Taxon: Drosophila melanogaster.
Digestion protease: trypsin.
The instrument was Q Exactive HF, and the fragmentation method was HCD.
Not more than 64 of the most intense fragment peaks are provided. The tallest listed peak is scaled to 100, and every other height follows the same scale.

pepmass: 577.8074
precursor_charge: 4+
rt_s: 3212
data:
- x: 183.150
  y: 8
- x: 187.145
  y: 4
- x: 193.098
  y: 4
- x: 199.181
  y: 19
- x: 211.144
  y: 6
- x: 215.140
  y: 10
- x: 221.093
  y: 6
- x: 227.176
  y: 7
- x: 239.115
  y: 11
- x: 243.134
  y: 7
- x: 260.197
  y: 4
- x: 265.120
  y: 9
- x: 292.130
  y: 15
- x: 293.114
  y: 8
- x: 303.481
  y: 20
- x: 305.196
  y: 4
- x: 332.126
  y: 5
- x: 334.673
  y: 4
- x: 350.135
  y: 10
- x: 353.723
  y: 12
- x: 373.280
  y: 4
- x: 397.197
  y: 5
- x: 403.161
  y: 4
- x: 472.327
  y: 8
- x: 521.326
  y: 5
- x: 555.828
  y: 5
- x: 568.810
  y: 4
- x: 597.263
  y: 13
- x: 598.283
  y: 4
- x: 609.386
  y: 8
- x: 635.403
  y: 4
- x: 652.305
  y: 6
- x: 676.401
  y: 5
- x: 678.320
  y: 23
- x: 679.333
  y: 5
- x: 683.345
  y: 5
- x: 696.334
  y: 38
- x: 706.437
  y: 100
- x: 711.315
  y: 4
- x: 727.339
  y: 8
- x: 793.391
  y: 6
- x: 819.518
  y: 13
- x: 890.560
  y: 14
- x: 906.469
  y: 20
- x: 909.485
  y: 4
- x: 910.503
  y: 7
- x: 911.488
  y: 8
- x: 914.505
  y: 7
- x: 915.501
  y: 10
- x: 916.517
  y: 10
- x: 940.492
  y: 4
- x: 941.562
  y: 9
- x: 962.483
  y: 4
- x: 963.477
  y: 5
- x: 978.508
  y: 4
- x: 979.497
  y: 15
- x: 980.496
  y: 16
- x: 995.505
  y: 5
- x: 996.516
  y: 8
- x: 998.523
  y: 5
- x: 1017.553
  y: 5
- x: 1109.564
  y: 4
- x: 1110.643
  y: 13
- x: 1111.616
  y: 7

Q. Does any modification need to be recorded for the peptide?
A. Nope.

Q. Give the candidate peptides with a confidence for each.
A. DGVSHTVPIYEGYALPHAILR (confidence 0.99)

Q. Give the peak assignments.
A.
- internal-PI-28, 183.150
- internal-GY-28, 193.098
- internal-IL-28, 199.181
- internal-PI, 211.144
- internal-GY, 221.093
- internal-IL, 227.176
- internal-HT, 239.115
- internal-YE-28, 265.120
- internal-GYA, 292.130
- internal-YE, 293.114
- y5^2+, 305.196
- internal-YEG-18, 332.126
- internal-YEG, 350.135
- y6^2+, 353.723
- b8^2+, 397.197
- y4, 472.327
- y10^2+, 555.828
- b6, 597.263
- y5, 609.386
- b7-18, 678.320
- b7, 696.334
- y6, 706.437
- b8, 793.391
- y7, 819.518
- y8, 890.560
- b9, 906.469
- y10, 1110.643

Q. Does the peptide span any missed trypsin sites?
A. None present.

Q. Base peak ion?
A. The peak at m/z 706.437 is the ion y6, which here means the last 6 residues (PHAILR), charge 1+.